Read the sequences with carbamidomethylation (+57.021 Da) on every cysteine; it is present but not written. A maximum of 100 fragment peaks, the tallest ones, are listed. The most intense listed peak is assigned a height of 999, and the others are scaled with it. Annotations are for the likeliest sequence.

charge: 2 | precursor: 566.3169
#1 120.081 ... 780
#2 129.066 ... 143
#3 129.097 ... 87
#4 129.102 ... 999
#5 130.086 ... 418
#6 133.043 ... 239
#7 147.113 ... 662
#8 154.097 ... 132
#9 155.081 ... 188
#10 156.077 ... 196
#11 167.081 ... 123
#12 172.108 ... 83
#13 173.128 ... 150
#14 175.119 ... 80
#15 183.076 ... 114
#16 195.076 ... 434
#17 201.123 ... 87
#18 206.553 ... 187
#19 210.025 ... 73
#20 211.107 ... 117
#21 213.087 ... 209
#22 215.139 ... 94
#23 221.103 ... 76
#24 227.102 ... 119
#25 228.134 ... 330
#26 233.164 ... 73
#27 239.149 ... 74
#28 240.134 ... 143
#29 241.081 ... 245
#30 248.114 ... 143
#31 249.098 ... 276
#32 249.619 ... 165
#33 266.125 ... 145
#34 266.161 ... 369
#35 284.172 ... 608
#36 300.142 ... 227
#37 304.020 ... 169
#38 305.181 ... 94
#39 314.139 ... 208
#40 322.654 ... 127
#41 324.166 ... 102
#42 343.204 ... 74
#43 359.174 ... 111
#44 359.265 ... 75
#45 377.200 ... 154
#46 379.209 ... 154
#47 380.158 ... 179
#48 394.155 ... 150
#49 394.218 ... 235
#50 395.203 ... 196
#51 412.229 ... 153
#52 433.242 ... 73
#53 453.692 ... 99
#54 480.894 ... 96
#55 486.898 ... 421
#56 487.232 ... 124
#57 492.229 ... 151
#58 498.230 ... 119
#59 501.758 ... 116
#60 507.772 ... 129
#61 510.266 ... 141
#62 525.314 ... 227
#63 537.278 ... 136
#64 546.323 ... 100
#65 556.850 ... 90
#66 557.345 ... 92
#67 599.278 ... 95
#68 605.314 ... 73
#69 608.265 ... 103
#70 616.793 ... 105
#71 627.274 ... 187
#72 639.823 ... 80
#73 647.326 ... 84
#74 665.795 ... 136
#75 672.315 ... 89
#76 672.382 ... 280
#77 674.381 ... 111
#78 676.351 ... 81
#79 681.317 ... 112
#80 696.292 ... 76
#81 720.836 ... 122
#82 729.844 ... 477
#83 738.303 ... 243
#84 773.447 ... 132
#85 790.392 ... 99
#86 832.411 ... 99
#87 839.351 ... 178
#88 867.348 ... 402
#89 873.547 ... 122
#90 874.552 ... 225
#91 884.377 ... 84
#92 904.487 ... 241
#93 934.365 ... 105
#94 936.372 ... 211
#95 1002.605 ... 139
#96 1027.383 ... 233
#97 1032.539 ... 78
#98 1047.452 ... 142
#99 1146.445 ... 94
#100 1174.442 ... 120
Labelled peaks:
* 147.113 = y1
* 305.181 = y3
* 433.242 = y4
* 546.323 = y5
* 674.381 = y6
* 773.447 = y7
* 904.487 = y8
* 1032.539 = y9
* 228.134 = b2
* 359.174 = b3
* 129.102 = y1-18
* 130.086 = y1-17
* 201.123 = y2-17
* 507.772 = y9-18^2
* 211.107 = b2-17
Proposed peptide: VQMVQLQSAK (probable)
Modified residues: none
Formula: C48H86N14O15S
Precursor mass error: +6.6 ppm
Matched intensity: 20%
Stretches of unproven order: S8-A9

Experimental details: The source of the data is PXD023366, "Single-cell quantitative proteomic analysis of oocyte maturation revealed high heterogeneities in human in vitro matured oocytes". Sampled organism(s): Homo sapiens. Sample details: material: oocyte (single cell); time: metaphase II; treatment: in vitro maturation. Enzymatic digestion was performed using trypsin. Instrument = Q Exactive HF; fragmentation = HCD.